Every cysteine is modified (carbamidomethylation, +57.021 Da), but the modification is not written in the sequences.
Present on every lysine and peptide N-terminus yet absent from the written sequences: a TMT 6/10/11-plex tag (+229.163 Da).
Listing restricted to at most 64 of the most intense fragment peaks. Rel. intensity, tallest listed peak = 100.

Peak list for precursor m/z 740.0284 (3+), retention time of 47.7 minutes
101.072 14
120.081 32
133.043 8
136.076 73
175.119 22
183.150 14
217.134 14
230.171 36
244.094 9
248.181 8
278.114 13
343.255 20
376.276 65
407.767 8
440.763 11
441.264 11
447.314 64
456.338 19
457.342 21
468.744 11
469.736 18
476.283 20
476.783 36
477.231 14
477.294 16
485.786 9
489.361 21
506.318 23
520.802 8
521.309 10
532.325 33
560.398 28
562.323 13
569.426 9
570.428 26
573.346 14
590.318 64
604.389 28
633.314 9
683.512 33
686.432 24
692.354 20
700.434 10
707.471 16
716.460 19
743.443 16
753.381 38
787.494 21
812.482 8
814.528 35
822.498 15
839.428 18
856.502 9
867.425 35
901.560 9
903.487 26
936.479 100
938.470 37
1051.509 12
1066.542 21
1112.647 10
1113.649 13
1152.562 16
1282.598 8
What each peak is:
  175.119 y1 +R
  532.325 y4 +PIF
  692.354 y5 +C
  839.428 y6 +F
  936.479 y7 +P
  468.744 y7++
  1051.509 y8 +D
  1152.562 y9 +T
  477.231 b2 +SC
  590.318 b3 +I
  753.381 b4 +Y
  867.425 b5 +N
  938.470 b6 +A
  1282.598 b9 +QTD
  562.323 a3
  101.072 Imm-Q
  120.081 Imm-F
  133.043 Imm-C(cam)
  136.076 Imm-Y
  230.171 intact tag
Leading candidate: SCIYNAQTDPFCPIFR, very high, 99%
Formula: C96[13C]4H149N24[15N]O28S2
Precursor error: +3.8 ppm
Backbone bonds with an ion: 12 of 15
Species: Rattus norvegicus
Residues whose order the peaks leave open: S1-C2, P13-F15
Apparently also in the isolation window: TELLGCYSDQDFLAK/3 at m/z 740.06, with y1 376.276, y2 447.314, y3 560.398, b3 573.346, b4 686.432, y4 707.471, y5 822.498, b6 903.487, b7 1066.542

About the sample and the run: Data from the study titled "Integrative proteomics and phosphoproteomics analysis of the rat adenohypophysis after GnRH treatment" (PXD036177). Material from Rattus norvegicus was analysed. Recorded for this sample: material: adenohypophysis; multiplexed conditions: negative control and GnRH (gonadorelin) treated. Digestion was done with trypsin. Mass spectrometer Q Exactive HF, fragmentation HCD.